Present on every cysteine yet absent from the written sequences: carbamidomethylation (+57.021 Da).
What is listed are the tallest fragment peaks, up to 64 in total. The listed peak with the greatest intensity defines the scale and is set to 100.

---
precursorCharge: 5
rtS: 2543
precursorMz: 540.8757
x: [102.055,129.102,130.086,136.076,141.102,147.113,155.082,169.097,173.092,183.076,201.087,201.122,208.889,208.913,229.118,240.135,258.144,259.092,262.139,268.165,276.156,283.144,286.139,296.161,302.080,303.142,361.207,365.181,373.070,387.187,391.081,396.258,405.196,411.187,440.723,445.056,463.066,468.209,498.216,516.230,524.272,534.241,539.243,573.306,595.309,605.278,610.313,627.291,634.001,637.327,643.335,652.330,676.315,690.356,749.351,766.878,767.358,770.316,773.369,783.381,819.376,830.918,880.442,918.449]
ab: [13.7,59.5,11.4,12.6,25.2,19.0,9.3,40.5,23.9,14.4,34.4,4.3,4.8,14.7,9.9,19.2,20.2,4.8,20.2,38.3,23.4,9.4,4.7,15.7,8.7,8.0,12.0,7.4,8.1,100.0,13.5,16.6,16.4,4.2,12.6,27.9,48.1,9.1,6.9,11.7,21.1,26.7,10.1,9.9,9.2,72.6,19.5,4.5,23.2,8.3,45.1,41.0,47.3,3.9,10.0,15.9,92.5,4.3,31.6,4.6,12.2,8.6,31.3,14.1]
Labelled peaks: y1 +K (147.113) | y2 +E (276.156) | y3 +E (405.196) | y4 +E (534.241) | y5 +A (605.278) | y5++ (303.142) | y6 +A (676.315) | y7 +P (773.369) | b2 +KE (258.144) | b3 +E (387.187) | b7 (819.376) | b8 +V (918.449) | b10++ +KV (573.306) | b13++ +EEE (766.878) | b14++ +K (830.918) | b16+++ +PA (610.313) | b17+++ +V (643.335) | y1-H2O (129.102) | y1-NH3 (130.086) | y4-H2O (516.230) | b2-H2O (240.135) | b5-H2O++ (286.139) | int PA-CO (141.102) | int PA (169.097) | int EV-CO (201.122) | int EV (229.118) | int EE (259.092) | int PAV (268.165) | int KPAV (396.258) | int PAAEE (498.216) | E immonium (102.055)
Assignment: KEETTTEVKVEEEKPAVPAAEEEK
Confidence: firm
Chemical formula: C115H190N28O46 | Calculated mass: 2699.3389 Da | Precursor mass error: +1.2 ppm | Matched intensity: 57% | Cleavages seen: 15 of 23 | Precursor neutral mass: 2699.342 Da
Likely co-fragmented peptide: EAIDGAYVDK (2+), giving b2 (201.087) | y2 (262.139) | y3 (361.207) | y4 (524.272) | y5 (595.309) | y6 (652.330) | y7 (767.358) | y8 (880.442)

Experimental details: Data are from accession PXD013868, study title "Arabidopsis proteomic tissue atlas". Organism(s): Arabidopsis thaliana. Conditions of this sample: strain: Columbia-0; genotype: wild type. Cleaved with trypsin. Peptides were fragmented with HCD and the spectra were recorded on Q Exactive HF.